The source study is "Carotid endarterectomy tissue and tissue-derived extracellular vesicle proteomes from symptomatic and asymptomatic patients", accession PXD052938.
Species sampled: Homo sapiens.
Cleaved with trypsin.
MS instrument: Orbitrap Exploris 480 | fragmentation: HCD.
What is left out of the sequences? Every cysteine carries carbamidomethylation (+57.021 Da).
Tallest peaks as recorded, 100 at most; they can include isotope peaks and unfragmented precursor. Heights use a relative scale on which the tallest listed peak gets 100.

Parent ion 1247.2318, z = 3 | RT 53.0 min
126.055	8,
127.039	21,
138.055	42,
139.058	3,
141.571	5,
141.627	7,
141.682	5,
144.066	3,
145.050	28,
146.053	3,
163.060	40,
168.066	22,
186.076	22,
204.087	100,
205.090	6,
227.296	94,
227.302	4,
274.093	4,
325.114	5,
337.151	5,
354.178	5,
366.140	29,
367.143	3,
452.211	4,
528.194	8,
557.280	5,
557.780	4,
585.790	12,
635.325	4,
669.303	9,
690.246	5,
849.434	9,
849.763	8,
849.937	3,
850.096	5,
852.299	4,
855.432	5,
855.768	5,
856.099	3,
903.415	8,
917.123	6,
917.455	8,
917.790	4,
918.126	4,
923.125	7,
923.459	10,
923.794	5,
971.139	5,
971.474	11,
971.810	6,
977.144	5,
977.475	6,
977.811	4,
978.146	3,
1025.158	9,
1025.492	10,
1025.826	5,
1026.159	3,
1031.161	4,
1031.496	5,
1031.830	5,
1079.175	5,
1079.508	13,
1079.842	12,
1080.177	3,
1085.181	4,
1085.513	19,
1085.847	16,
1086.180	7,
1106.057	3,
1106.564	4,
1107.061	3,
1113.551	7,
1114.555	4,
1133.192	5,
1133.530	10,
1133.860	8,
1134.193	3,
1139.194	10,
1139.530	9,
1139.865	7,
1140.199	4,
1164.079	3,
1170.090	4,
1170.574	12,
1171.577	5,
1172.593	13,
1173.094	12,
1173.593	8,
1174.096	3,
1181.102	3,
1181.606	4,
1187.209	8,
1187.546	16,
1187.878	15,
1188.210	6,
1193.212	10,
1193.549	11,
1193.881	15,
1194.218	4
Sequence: QPQPNVSELVVGPLPHPSYM[+15.9949]R carrying about 1378 Da of N-glycan of unsettled composition
Est. probability: 90%
Runners-up: none close
Matched peaks:
- 669.303: y5+
- 903.415: y7+
- 452.211: y7++
- 1113.551: y9+
- 557.280: y9++
- 1170.574: y10+
- 585.790: y10++
- 635.325: y11++
- 849.434: y15++
- 354.178: b3+
- 337.151: b3-NH3+
- 138.055: oxonium HexNAc fragment
- 144.066: oxonium HexNAc fragment
- 168.066: oxonium HexNAc-2H2O
- 186.076: oxonium HexNAc-H2O
- 204.087: oxonium HexNAc
- 366.140: oxonium HexHexNAc
- 528.194: oxonium Hex2HexNAc
- 855.432: Y1+++
- 923.125: Y2+++
- 977.144: Y3+++
- 1031.161: Y4+++
- 1085.181: Y5+++
- 1181.102: Y0++
- 139.058: oxonium HexNAc fragment isotope
- 205.090: oxonium HexNAc isotope
- 367.143: oxonium HexHexNAc isotope
- 557.780: y9++ isotope
- 849.937: y15++ isotope
- 855.768: Y1+++ isotope
- 856.099: Y1+++ 2nd isotope
- 923.459: Y2+++ isotope
- 923.794: Y2+++ 2nd isotope
- 977.475: Y3+++ isotope
- 977.811: Y3+++ 2nd isotope
- 978.146: Y3+++ 3rd isotope
- 1031.496: Y4+++ isotope
- 1031.830: Y4+++ 2nd isotope
- 1114.555: y9+ isotope
- 1171.577: y10+ isotope
- 1181.606: Y0++ isotope